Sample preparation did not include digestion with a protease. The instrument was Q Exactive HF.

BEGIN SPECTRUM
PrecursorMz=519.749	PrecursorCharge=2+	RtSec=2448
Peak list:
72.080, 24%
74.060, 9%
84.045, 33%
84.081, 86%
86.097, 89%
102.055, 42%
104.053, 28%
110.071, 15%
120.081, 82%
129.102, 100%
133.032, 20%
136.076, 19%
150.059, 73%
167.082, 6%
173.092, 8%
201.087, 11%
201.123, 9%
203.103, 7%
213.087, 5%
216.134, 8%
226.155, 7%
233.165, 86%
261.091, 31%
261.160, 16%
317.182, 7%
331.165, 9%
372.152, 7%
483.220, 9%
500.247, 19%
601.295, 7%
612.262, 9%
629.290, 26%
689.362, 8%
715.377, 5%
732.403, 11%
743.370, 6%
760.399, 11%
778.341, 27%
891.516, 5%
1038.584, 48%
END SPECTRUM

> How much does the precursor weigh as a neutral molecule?
Mass (neutral) 1037.483 Da, computed as (m/z − 1.00728) × 2.

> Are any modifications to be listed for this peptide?
No, nothing to report.

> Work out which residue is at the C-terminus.
M = methionine.

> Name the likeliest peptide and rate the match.
FIKEGNAEM
Certainty: confident, 99%
Alternatives: nothing close

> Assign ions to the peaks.
imm E-H2O (84.045), imm K-NH3 (84.081), imm L/I (86.097), imm E (102.055), imm M (104.053), imm F (120.081), y1 (150.059), internal-AE-CO (173.092), internal-AE (201.087), a2 (233.165), y2-H2O (261.091), b2 (261.160), internal-EGNA (372.152), b6 (689.362), a7 (732.403), b7-NH3 (743.370), b7 (760.399), y7 (778.341)

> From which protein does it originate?
LisH domain-containing protein ARMC9 (ARMC9, Q7Z3E5, Homo sapiens), residues 551 to 559.

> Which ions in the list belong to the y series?
y1 and y7.

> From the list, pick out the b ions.
b2, b6 and b7.